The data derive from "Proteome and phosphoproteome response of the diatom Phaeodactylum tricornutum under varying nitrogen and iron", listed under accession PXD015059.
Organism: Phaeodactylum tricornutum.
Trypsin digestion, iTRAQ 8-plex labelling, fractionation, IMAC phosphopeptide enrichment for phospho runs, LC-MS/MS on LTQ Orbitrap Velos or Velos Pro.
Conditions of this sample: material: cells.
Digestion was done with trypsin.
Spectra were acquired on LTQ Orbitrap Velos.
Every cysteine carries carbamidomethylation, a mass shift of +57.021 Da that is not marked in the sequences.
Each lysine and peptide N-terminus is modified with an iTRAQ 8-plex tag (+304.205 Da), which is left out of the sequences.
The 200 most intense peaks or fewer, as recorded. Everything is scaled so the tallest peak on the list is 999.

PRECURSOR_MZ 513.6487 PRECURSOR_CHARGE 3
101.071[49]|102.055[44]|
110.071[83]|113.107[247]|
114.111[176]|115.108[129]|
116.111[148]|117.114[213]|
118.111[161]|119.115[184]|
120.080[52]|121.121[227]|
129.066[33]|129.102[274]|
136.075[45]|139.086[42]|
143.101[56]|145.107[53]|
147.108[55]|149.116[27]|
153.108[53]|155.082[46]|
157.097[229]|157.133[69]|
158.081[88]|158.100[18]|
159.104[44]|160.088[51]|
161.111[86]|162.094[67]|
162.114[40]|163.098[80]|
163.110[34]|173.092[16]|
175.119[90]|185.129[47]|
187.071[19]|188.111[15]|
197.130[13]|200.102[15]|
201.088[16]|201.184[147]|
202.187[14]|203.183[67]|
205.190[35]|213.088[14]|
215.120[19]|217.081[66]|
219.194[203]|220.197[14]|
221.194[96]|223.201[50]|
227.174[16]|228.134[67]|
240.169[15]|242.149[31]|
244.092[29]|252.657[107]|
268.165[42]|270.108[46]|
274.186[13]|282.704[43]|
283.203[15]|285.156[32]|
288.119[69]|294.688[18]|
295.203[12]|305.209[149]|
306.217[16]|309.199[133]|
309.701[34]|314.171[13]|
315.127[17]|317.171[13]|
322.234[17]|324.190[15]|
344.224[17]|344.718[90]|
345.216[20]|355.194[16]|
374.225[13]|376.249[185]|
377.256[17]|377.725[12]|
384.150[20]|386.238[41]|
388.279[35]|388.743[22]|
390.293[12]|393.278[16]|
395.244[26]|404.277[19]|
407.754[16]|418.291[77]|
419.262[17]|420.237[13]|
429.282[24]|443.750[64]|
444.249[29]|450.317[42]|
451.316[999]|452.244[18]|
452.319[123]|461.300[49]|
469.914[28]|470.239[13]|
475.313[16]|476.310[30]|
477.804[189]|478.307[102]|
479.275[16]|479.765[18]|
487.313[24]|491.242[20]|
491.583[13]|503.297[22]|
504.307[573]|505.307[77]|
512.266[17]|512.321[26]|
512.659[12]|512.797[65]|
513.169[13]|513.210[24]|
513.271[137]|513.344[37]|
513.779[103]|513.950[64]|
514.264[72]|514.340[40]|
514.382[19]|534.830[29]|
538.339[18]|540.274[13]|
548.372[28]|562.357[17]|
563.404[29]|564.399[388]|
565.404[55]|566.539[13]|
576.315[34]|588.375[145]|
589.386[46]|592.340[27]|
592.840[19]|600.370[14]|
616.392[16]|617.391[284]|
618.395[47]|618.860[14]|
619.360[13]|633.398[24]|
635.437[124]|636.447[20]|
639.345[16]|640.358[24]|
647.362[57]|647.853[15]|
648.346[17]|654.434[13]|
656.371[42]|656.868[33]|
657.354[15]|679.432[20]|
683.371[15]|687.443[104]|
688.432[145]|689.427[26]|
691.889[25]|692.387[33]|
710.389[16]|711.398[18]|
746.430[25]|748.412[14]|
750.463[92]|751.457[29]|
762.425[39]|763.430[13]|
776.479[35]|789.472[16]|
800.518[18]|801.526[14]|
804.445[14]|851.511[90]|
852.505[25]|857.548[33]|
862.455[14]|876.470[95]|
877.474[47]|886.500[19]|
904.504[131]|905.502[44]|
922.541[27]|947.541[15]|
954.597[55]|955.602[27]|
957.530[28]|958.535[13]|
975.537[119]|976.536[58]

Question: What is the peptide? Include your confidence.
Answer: {"AQIATDAIK": "almost certain"}

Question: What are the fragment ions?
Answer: immonium Q 101.071 | reporter ion 113.107 | reporter ion 114.111 | reporter ion 115.108 | reporter ion 116.111 | reporter ion 117.114 | reporter ion 118.111 | reporter ion 119.115 | reporter ion 121.121 | int(AT-H2O) 155.082 | int(IA-CO) 157.133 | int(AT) 173.092 | int(IA) 185.129 | int(DA) 187.071 | int(TD) 217.081 | int(QI) 242.149 | int(ATD-H2O) 270.108 | y2++ 282.704 | y2++ M+1 283.203 | int(ATD) 288.119 | tag ion 305.209 | b1 376.249 | b1 M+1 377.256 | y1 451.316 | y1 M+1 452.319 | a2 476.310 | b2 504.307 | b2 M+1 505.307 | y2 564.399 | y2 M+1 565.404 | b3-NH3 600.370 | b3 617.391 | b3 M+1 618.395 | y3 635.437 | b4 688.432 | y4 750.463 | b5 789.472 | y5 851.511 | b6 904.504 | b6 M+1 905.502 | y6 922.541 | a7 947.541 | b7-H2O 957.530 | b7-H2O M+1 958.535 | b7 975.537 | b7 M+1 976.536

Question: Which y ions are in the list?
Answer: y1, y2, y3, y4, y5 and y6.

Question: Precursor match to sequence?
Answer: Referenced to the computed m/z of 513.6502, the error is -3.0 ppm.

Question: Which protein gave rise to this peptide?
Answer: Fatty acid desaturase domain-containing protein (PTTT1_LOCUS50329, A0A8J9T6E3), residues 431 to 439; number of other genes with the same peptide: 1.

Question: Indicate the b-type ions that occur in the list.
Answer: b1, b2, b3, b4, b5, b6 and b7.